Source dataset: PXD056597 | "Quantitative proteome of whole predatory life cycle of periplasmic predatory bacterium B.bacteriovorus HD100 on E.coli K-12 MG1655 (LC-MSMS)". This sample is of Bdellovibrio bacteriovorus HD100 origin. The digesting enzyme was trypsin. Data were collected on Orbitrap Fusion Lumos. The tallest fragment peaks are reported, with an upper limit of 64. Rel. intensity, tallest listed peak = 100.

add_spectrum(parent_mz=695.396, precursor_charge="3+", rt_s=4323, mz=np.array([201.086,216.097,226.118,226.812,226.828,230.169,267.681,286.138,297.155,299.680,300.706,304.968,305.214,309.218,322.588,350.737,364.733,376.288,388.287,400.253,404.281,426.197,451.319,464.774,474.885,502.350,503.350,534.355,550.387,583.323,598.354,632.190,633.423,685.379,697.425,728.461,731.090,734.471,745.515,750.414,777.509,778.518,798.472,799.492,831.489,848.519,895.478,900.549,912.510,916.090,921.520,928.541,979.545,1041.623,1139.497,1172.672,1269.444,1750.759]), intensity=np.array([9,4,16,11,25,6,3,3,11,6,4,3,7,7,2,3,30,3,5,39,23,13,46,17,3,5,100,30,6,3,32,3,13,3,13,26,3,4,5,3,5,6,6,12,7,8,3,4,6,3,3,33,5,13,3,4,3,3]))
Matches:
#1 [+304.2071]-VVPQAELMNTVM[+15.9949]K[+304.2071] (0.99)
Modified residues: a TMTpro tag on the N-terminus, oxidation on M12 and a TMTpro tag on K13 | Formula: C79[13C]14H160N18[15N]4O26S2 | Explained intensity: 67% | Backbone bonds with an ion: 11 of 12 | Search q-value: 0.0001 | Protein: Uncharacterized protein (Bd1852, Q6MLZ9) | Position in protein: 187-199 | Protein's organism: Bdellovibrio bacteriovorus | Precursor neutral mass: 2083.166 Da
Fragment assignments: y1 +K[+304.2071] 451.319, y2 +M[+15.9949] 598.354, y2^2 299.680, y3 +V 697.425, y4 +T 798.472, y5 +N 912.510, b1 +[+304.2071]-V 404.281, b2 +V 503.350, b4 +PQ 728.461, b5 +A 799.492, b6 +E 928.541, b7 +L 1041.623, b8 +M 1172.672, y2-CH4SO 534.355, y2-CH4SO^2 267.681, y3-CH4SO 633.423, y4-CH4SO 734.471, y5-CH4SO 848.519, y5-NH3 895.478, a1 376.288, a6 900.549, internal-AE 201.086, internal-NT 216.097, internal-PQ 226.118, internal-PQA 297.155, internal-PQAE 426.197, intact tag 305.214